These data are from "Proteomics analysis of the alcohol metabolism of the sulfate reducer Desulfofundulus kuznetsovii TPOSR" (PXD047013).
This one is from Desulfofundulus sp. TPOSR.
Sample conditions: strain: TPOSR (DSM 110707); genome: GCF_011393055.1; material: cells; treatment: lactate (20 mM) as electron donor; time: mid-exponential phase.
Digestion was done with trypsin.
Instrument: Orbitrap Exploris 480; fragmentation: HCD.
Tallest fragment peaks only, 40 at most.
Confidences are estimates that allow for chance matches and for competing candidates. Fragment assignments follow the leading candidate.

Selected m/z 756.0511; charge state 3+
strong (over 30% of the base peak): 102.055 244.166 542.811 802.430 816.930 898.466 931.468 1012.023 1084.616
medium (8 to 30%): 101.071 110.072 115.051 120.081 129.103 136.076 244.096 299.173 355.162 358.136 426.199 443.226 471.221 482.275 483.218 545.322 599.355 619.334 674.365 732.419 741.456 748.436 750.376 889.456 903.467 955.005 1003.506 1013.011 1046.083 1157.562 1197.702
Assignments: 244.166 (y2 +PK); 482.275 (y4 +TH); 619.334 (y5 +H); 732.419 (y6 +L); 816.930 (y13^2); 898.466 (y14^2 +Y); 955.005 (y15^2 +I); 1012.023 (y16^2 +N); 115.051 (b2 +GG); 244.096 (b3 +E); 358.136 (b4 +N); 471.221 (b5 +I); 129.103 (y1-18); 889.456 (y14-18^2); 1003.506 (y16-17^2); 443.226 (a5); 750.376 (p-17^3); 102.055 (immonium E); 110.072 (immonium H); 120.081 (immonium F); 136.076 (immonium Y)
Sequence: GGENIYPREIEEFLHTHPK - very strong
Formula: C102H152N28O31 | Monoisotopic mass: 2265.1178 Da | Precursor mass error: +6.0 ppm | Bonds covered: 9 of 18 | Protein: Fatty-acyl-CoA synthase (SAMN02745219_01463, A0A1M6FGX7) | Residues the ladder does not order: P7-F13, T16-H17, P18-K19